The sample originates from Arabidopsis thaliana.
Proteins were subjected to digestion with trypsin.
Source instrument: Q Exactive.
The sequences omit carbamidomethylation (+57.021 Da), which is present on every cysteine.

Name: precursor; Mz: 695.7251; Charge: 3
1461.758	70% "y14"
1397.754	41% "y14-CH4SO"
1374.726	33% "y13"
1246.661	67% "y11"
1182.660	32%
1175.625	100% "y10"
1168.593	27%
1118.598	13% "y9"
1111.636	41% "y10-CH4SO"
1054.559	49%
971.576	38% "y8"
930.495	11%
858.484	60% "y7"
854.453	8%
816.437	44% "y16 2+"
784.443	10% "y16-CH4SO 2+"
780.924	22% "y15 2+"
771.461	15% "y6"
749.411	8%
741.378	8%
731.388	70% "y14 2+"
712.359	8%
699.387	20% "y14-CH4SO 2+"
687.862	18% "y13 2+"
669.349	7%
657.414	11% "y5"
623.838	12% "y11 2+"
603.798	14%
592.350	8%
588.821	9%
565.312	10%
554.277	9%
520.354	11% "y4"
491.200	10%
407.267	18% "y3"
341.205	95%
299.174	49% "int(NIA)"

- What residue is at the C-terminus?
  K, lysine.

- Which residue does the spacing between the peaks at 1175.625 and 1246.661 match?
  Measured gap 71.036 versus residue mass 71.037: a match to alanine (A).

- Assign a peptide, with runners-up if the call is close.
  1) LINIAVSGAAGM(+15.99)ISNHLLFK: very strong

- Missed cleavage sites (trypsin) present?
  Count: 0.